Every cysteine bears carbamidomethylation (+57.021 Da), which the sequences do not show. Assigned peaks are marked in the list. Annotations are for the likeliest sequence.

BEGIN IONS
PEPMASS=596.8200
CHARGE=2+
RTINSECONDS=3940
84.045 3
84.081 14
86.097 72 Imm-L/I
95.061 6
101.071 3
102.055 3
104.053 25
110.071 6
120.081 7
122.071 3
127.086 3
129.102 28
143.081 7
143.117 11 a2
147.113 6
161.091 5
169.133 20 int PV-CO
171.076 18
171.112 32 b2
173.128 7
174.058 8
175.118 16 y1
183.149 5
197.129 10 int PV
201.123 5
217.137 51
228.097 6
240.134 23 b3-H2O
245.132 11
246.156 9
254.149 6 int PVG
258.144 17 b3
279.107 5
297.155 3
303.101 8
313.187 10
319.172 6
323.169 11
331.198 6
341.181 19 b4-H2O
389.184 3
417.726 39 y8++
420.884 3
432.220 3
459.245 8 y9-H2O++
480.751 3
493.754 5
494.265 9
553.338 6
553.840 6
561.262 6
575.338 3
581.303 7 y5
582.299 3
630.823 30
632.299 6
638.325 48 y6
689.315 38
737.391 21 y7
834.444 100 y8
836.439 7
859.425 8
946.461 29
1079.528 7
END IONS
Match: LGSTPVGSGVYR (confident, 99%)
PTMs: none; Theoretical neutral mass: 1191.6248 Da; Precursor mass error: +0.6 ppm; Intensity explained: 49%; Cleavages seen: 7 of 11; Taxon: Homo sapiens; Observed mass: 1191.625 Da
Probably co-isolated: MLSGIGAEGEAR, 2+, precursor 595.80. Ions: 245.132 b2; 246.156 y2; 389.184 b4; 432.220 y4; 561.262 y5; 632.299 y6; 689.315 y7; 859.425 y9; 946.461 y10

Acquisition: organism=Homo sapiens. Fragmentation by HCD.